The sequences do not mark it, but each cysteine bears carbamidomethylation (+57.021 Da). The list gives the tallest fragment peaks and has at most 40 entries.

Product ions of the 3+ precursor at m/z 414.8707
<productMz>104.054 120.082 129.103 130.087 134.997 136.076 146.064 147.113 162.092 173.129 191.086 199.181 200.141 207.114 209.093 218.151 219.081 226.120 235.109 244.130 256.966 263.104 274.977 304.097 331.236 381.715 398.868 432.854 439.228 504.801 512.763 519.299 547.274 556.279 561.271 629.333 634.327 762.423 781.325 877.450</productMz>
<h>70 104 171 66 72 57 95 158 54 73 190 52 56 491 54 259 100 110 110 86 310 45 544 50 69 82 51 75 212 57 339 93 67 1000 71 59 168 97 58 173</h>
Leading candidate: MSFDKDGMIAK
Match confidence: 99%
Calculated mass: 1241.5784 Da | Precursor error: +9.5 ppm | Share of listed intensity explained: 71% | Protein match: Transaldolase (MGAL_10B014335, A0A8B6FQW6) | Species: Mytilus galloprovincialis | Observed mass: 1241.590 Da
Ion assignments:
104.054  imm(M)
120.082  imm(F)
129.103  y1-H2O
130.087  y1-NH3
147.113  y1
191.086  a2
200.141  y2-H2O
207.114  internal SF-CO
218.151  y2
219.081  b2
235.109  internal SF
244.130  internal DK
263.104  internal FD
304.097  internal DGM
331.236  y3
381.715  y7^2
439.228  y8^2
512.763  y9^2
519.299  y5
547.274  y10-H2O^2
556.279  y10^2
634.327  y6
762.423  y7
781.325  b7
877.450  y8

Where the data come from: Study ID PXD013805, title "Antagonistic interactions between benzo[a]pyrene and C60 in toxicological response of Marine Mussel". Organism: Mytilus galloprovincialis. Experimental condition: material: digestive gland. The proteins underwent trypsin digestion. Recorded on LTQ Orbitrap Velos.